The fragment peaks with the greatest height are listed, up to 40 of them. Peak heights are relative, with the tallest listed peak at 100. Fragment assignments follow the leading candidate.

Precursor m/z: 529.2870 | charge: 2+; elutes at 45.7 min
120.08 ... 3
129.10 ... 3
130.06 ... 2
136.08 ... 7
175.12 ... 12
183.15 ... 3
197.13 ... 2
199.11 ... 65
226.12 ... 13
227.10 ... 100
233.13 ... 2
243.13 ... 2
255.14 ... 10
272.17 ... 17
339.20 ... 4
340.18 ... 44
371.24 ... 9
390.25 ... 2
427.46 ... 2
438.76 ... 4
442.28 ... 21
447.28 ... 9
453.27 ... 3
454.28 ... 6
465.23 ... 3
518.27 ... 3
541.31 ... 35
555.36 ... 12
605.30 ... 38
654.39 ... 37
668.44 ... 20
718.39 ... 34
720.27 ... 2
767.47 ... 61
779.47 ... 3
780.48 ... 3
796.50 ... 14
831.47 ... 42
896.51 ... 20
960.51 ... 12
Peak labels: 175.12 y1 +R, 272.17 y2 +P, 371.24 y3 +V, 518.27 y4 +M(+15.99), 605.30 y5 +S, 718.39 y6 +L, 831.47 y7 +L, 960.51 y8 +E, 227.10 b2 +PE, 340.18 b3 +L, 453.27 b4 +L, 255.14 y2-NH3, 454.28 y4-CH4SO, 541.31 y5-CH4SO, 654.39 y6-CH4SO, 767.47 y7-CH4SO, 896.51 y8-CH4SO, 199.11 a2, 197.13 VP internal, 243.13 EL internal
Sequence: PELLSM(+15.99)VPR
Match confidence: 0.99
Molecular formula: C46H80N12O14S; Theoretical neutral mass: 1056.5638 Da; Cleavages seen: 8 of 8; Protein: Ubiquitin carboxyl-terminal hydrolase isozyme L3 (UCHL3, P15374); Location: 39-47; Taxon: Homo sapiens; Residues the ladder does not order: none

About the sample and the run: Source species: Homo sapiens. The method of fragmentation was HCD.